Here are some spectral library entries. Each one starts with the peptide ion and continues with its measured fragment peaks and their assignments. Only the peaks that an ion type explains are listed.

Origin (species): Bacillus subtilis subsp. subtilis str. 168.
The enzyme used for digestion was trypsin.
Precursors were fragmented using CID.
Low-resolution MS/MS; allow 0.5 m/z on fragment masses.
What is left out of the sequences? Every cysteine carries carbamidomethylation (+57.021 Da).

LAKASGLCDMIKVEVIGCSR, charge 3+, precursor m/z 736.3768
m=384.2 i=83 b4+
m=422.3 i=32 y3+
m=479.3 i=187 y4+
m=524.5 i=99 b10++ or y9++
m=592.4 i=161 y5+
m=593.5 i=51 y5+ M+1
m=641.5 i=36 b7+
m=646.6 i=112 y11++
m=675.2 i=689 y18+++
m=691.4 i=211 y6+
m=692.5 i=86 y6+ M+1
m=694.5 i=118 b13++
m=699.0 i=223 y19+++
m=759.2 i=107 b14++
m=808.7 i=74 b15++
m=820.5 i=283 y7+
m=821.5 i=73 y7+ M+1
m=840.6 i=62 y14++
m=865.2 i=175 b16++
m=869.3 i=256 y15++
m=893.8 i=39 b17++
m=912.7 i=720 y16++
m=916.6 i=49 b9+
m=919.6 i=249 y8+
m=920.6 i=85 y8+ M+1
m=948.2 i=999 y17++
m=973.7 i=33 b18++
m=1012.4 i=204 y18++
m=1047.7 i=160 y9+
m=1048.7 i=46 y9+ M+1
m=1160.8 i=177 y10+ or b11+
Match confidence: 0.99

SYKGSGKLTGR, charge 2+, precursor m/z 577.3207
m=223.1 i=54 a2+
m=446.2 i=120 y4+
m=452.4 i=836 y9++
m=523.3 i=54 b5+
m=568.0 i=896 precursor-H2O++
m=631.4 i=99 y6+
m=718.4 i=148 y7+
m=775.5 i=999 y8+
m=776.5 i=287 y8+ M+1
m=903.6 i=129 y9+
m=904.7 i=51 y9+ M+1
Match confidence: 0.99

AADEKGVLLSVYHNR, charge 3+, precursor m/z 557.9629
m=230.2 i=256 a3+
m=388.3 i=356 y6++
m=426.3 i=483 y3+
m=427.3 i=182 y3+ M+1
m=445.0 i=238 y7++
m=501.5 i=241 y8++
m=510.8 i=447 y13+++
m=534.7 i=305 y14+++
m=579.5 i=247 y10++
m=589.4 i=999 y4+
m=590.4 i=236 y4+ M+1
m=671.3 i=153 b7+
m=688.4 i=294 y5+
m=689.4 i=158 y5+ M+1
m=708.2 i=226 y12++
m=765.6 i=464 y13++
m=775.5 i=534 y6+
m=776.5 i=203 y6+ M+1
m=784.4 i=418 b8+
m=785.5 i=145 b8+ M+1
Match confidence: 0.99

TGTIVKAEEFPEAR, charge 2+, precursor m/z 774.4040
m=242.1 i=47 b3-H2O+
m=246.2 i=86 y2+
m=260.2 i=30 b3+
m=355.2 i=110 b4-H2O+
m=373.2 i=52 b4+
m=444.3 i=64 a5+
m=454.3 i=132 b5-H2O+ or y4-H2O+
m=472.3 i=284 y4+ or b5+
m=538.8 i=107 y9++ or b10++
m=588.5 i=157 y10++
m=600.4 i=40 b6+
m=619.4 i=397 y5+
m=620.4 i=114 y5+ M+1
m=644.9 i=94 y11++
m=653.5 i=113 b7-H2O+
m=671.5 i=155 b7+
m=672.5 i=40 b7+ M+1
m=695.7 i=101 y12++
m=724.2 i=35 y13++
m=730.5 i=33 y6-H2O+
m=748.4 i=300 y6+
m=749.5 i=68 y6+ M+1
m=765.5 i=150 precursor-H2O++
m=800.5 i=62 b8+
m=859.5 i=36 y7-H2O+
m=877.5 i=513 y7+
m=878.5 i=142 y7+ M+1
m=911.6 i=36 b9-H2O+
m=929.6 i=206 b9+
m=948.5 i=999 y8+
m=949.5 i=452 y8+ M+1
m=1076.7 i=811 y9+
m=1077.7 i=361 y9+ M+1
m=1175.7 i=276 y10+
m=1176.7 i=128 y10+ M+1
m=1302.8 i=106 b12+
m=1303.8 i=79 b12+ M+1
Match confidence: 0.99